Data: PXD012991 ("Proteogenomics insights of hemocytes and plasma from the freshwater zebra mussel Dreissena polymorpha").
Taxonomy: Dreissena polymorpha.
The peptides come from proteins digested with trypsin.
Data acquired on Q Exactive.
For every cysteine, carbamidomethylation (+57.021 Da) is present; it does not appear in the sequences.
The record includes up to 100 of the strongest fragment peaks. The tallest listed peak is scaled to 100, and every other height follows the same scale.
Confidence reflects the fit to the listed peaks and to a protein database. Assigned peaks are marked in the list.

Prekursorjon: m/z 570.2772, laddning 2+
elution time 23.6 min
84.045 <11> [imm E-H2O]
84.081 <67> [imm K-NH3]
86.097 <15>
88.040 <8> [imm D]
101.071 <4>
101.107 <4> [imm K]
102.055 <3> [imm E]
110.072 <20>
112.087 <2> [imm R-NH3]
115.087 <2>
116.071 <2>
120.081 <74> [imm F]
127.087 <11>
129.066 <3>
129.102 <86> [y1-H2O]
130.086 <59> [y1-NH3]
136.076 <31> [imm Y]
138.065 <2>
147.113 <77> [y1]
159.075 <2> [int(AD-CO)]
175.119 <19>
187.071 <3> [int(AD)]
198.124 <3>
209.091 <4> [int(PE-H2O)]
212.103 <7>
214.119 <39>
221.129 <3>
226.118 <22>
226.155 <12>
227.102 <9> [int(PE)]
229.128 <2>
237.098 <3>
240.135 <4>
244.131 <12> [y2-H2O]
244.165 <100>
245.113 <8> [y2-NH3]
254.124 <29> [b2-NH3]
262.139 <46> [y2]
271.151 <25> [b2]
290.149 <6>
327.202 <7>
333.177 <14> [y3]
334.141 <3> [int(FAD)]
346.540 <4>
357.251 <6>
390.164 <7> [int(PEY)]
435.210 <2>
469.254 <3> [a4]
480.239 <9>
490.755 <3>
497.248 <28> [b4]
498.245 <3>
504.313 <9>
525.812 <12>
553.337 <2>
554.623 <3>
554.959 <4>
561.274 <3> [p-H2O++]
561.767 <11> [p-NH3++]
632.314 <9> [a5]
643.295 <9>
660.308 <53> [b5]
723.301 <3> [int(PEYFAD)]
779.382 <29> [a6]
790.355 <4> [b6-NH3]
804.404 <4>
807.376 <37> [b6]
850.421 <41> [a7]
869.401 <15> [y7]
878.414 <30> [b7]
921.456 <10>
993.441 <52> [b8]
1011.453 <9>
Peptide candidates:
- NRPEYFADK (confidence 0.99)
Formula: C51H74N14O16
Intensity explained: 71%
Bonds covered: 6 of 8
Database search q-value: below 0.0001
Protein's organism: Dreissena polymorpha
Order taken from the database: N1-R2, P3-E4